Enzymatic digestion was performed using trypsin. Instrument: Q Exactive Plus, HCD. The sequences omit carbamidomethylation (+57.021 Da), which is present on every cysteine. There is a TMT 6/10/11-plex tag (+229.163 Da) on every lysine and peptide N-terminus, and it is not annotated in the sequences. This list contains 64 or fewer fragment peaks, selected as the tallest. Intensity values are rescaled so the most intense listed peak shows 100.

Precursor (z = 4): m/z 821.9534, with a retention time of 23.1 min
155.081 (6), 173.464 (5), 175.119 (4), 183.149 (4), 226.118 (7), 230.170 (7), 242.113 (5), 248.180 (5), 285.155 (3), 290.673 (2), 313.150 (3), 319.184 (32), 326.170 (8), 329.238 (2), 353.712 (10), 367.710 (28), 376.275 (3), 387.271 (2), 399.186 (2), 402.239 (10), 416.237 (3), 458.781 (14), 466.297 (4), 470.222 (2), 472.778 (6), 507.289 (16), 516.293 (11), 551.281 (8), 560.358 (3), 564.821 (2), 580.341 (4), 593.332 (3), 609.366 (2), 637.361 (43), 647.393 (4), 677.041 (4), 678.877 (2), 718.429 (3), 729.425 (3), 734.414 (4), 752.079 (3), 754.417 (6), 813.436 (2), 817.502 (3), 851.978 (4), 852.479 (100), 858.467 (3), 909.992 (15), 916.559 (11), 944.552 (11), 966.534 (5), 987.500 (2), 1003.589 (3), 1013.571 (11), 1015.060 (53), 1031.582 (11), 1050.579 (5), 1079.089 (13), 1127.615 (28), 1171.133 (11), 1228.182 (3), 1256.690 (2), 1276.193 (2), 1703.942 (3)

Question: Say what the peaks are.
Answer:
155.081  GP internal
175.119  y(1)
226.118  PGA internal
230.170  cleaved tag
242.113  SPG internal
290.673  b(4)++
313.150  SPGA internal
319.184  b(5)++
326.170  PLD internal
329.238  b(1)
367.710  b(6)++
387.271  y(3)
416.237  b(7)++
466.297  b(2)
472.778  b(8)++
507.289  b(9)-H2O++
516.293  b(9)++
551.281  PGAPLD internal
564.821  b(10)++
580.341  b(4)
593.332  b(11)++
609.366  a(5)
637.361  b(5)
677.041  y(15)+++
729.425  y(6)
734.414  b(6)
752.079  y(18)+++
754.417  y(10)++
852.479  y(12)++
858.467  y(7)
909.992  y(13)++
916.559  a(8)
944.552  b(8)
966.534  y(14)++
987.500  y(8)
1003.589  a(9)
1013.571  b(9)-H2O
1015.060  y(15)++
1031.582  b(9)
1050.579  y(16)++
1079.089  y(17)++
1127.615  y(18)++
1171.133  y(19)++
1256.690  b(12)
1276.193  y(21)++
1703.942  y(12)

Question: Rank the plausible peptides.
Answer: VHGGGPPISPGAPLDPVYKEENVEVLR 99%

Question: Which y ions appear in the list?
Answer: y1, y3, y6, y7, y8, y10, y12, y13, y14, y15, y16, y17, y18, y19 and y21.